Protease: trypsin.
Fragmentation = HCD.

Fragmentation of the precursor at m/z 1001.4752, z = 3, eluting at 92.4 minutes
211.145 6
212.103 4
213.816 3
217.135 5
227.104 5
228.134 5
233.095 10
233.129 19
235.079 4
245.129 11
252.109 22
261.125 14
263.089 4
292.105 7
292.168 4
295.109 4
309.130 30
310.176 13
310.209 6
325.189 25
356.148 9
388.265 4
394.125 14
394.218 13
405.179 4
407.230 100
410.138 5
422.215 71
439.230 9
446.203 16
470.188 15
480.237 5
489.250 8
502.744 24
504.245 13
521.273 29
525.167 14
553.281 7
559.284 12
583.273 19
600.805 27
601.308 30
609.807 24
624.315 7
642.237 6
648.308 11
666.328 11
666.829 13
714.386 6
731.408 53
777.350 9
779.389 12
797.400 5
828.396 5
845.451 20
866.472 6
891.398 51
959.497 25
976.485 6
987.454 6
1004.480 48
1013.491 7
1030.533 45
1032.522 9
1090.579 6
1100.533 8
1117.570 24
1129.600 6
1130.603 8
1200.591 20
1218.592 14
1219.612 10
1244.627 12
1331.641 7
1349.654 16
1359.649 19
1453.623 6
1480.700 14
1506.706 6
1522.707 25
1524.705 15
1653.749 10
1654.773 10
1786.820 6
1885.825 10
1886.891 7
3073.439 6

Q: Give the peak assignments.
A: int. IP 211.15, int. NP 212.10, int. PE 227.10, int. NI 228.13, int. TM 233.10, int. PY-CO 233.13, b2-NH3 235.08, b2 252.11, int. PY 261.13, int. MM 263.09, b3-NH3 292.11, y2-H2O 292.17, int. MY 295.11, b3 309.13, y2 310.18, int. NPL 325.19, int. PEE 356.15, int. YDD 394.13, a4 394.22, y3 407.23, int. MYD 410.14, b4 422.22, int. NNPL 439.23, b8++ 446.20, int. PEEN 470.19, b9++ 502.74, y4-NH3 504.25, y4 521.27, int. MYDD 525.17, b10++ 559.28, int. PEENI 583.27, b11-H2O++ 600.81, b11-H2O++ iso1 601.31, b11++ 609.81, b6 648.31, b12-H2O++ 666.33, b12-H2O++ iso1 666.83, y6-NH3 714.39, y6 731.41, b7 777.35, y7 845.45, b8 891.40, y8 959.50, a9 976.49, b9-NH3 987.45, b9 1004.48, y9 1030.53, b10-NH3 1100.53, b10 1117.57, y10 1129.60, y10 iso1 1130.60, b11-H2O 1200.59, y11 1244.63, b12-H2O 1331.64, b12 1349.65, y12 1359.65, b13 1480.70, y13 1522.71, y14 1653.75, y16 1885.83

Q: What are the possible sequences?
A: NHGIPEENIITMMYDDVANNPLNPYK
Confidence in the match: 0.99

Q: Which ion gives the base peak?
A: You are looking at y3 at m/z 407.230, which corresponds to the last 3 residues (PYK), charge 1+.